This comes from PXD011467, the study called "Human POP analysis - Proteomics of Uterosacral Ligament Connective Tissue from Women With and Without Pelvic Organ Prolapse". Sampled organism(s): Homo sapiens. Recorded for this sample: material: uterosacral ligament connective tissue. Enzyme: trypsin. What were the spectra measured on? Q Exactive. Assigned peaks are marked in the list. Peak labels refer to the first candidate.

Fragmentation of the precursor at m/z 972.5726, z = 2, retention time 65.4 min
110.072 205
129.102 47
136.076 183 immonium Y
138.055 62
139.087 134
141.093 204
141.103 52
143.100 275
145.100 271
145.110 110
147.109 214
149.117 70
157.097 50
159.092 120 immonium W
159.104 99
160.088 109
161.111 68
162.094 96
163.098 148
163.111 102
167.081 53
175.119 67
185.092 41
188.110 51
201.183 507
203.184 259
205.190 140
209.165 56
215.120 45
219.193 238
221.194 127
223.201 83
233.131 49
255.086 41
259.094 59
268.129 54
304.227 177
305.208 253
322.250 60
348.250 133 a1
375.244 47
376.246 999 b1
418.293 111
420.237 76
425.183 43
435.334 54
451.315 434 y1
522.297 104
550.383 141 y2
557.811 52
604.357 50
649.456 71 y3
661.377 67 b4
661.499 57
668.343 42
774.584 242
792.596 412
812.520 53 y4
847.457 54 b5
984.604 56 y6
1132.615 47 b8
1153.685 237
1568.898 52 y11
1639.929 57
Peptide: (+304.21)-APSTWLTAYVVK(+304.21)
Confidence in the match: 99%
PTMs: an iTRAQ 8-plex tag on the N-terminus and an iTRAQ 8-plex tag on K12
Monoisotopic mass: 1943.1342 Da
Backbone bonds with an ion: 8 of 11
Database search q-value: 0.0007
Source protein: Complement C3 (C3, P01024)
Taxon: Homo sapiens
Observed mass: 1943.131 Da
Residues the ladder does not order: P2-T4, T7-A8